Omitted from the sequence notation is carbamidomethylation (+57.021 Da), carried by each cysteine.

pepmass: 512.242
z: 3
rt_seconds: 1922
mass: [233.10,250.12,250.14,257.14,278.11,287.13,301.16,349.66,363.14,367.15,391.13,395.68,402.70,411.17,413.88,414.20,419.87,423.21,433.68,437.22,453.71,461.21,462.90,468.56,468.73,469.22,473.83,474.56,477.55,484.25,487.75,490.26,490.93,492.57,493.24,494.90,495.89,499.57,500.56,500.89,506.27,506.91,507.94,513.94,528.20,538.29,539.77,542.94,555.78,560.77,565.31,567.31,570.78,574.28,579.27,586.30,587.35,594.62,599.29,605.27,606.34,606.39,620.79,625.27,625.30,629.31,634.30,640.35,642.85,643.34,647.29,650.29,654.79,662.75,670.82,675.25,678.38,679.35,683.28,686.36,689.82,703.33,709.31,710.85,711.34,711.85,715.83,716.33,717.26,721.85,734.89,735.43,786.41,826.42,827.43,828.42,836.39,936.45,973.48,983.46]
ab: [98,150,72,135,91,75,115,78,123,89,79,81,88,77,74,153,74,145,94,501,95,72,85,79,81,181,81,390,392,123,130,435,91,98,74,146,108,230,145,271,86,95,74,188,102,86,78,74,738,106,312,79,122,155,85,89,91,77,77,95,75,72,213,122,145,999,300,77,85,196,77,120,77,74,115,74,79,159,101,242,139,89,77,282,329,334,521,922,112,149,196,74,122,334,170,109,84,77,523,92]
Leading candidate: NYFHFFNKFDR [very strong]
Modifications: none
Formula: C75H95N19O17
Cleavages seen: 8 of 10
Stretches of unproven order: F9-R11
Peak identities:
- y9++, 629.31
- y8++, 555.78
- y7+, 973.48
- y3+, 437.22
- y10++ M+2, 711.85
- y6+, 826.42
- y10++ M+1, 711.34
- y4+, 565.31
- y10++, 710.85
- y9-NH3++, 620.79
- y5+, 679.35
- a2+, 250.12
- b2+, 278.11
- internal FHFF, 579.27
- b5+, 709.31
- y9+++, 419.87

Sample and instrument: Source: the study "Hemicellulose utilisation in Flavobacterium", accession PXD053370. The biological material was derived from Flavobacterium sp. F52. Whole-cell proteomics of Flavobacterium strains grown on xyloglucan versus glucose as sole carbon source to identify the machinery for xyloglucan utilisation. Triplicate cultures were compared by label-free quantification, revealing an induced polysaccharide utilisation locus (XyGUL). Sample details: strain: DSM2064 (UW101); material: whole cells; medium: minimal A medium with glucose. Protease: trypsin. Instrument for these spectra: Orbitrap Fusion.